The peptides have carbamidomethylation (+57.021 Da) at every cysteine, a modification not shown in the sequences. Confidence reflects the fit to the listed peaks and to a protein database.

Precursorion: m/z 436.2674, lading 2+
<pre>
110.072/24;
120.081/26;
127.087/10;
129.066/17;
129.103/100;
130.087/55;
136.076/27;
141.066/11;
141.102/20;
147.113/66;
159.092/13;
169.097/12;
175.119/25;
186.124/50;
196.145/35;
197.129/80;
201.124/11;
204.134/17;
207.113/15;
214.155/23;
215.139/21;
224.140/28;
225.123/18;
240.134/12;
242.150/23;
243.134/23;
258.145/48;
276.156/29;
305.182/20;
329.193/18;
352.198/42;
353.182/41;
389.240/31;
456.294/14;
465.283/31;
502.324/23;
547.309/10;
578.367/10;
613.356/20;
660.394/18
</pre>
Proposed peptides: {"QLQILEK": "98%"}
Modified residues: none | Calculated mass: 870.5175 Da | Mass error: +3.2 ppm | Matched intensity: 56% | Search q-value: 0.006 | Source protein: Regulator of microtubule dynamics protein 2 (Rmdn2, Q8BSE0)
Labelled peaks: 129.10 (y1-18), 130.09 (y1-17), 147.11 (y1), 214.16 (a2), 215.14 (internal-LE-28), 224.14 (b2-18), 225.12 (b2-17), 242.15 (b2), 243.13 (internal-LE), 258.15 (y2-18), 276.16 (y2), 352.20 (b3-18), 353.18 (b3-17), 389.24 (y3), 465.28 (b4-18), 502.32 (y4), 578.37 (b5-18), 613.36 (y5-17)

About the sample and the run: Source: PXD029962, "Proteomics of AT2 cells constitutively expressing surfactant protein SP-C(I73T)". The sample was sourced from Mus musculus. Enzyme: trypsin. Precursors were fragmented using HCD; instrument: Q Exactive HF.